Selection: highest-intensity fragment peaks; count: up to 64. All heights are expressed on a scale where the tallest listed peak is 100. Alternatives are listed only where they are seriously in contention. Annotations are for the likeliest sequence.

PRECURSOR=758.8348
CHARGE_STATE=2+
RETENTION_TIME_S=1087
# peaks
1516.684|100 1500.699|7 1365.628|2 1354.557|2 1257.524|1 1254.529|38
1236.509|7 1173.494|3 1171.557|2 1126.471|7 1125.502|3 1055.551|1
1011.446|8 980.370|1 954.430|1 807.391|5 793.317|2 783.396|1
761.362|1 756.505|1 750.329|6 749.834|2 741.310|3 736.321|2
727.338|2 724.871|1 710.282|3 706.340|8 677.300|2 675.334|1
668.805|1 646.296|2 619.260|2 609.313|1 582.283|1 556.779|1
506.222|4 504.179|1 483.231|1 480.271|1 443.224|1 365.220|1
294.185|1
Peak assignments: 294.185 is y2 +FK, 365.220 is y3 +A, 706.340 is y6 +PED, 807.391 is y7 +T, 954.430 is y8 +M(ox), 1011.446 is y9 +G, 1126.471 is y10 +D, 1254.529 is y11 +Q, 677.300 is y12^2 +V, 506.222 is b4, 710.282 is b6 +GM(ox), 1236.509 is y11-H2O, 619.260 is y11-NH3^2, 793.317 is b7-H2O, 749.834 is precursor-H2O^2, 750.329 is precursor-NH3^2
First choice: YVQDGM(ox)TPEDAFK, probability 99%
Calculated monoisotopic mass: 1515.6552 Da; Precursor mass error: -0.1 ppm; Intensity explained: 40%; Cleavages seen: 9 of 12; Stretches of unproven order: P8-D10, F12-K13

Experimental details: The sample comes from Phytophthora nicotianae. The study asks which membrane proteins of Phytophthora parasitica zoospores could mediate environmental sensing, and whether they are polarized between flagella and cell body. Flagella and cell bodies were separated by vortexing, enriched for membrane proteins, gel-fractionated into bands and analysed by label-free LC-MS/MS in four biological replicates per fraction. Sample conditions: material: zoospore cell body membrane fraction; time: zoospore stage; medium: V8 liquid medium, then 2% water agar for 7 days, zoospores released in water; extract: membrane-enriched (Mem-PER), SDS-PAGE gel band in-gel tryptic digest. Enzyme: trypsin. Note that the instrument was timsTOF Pro.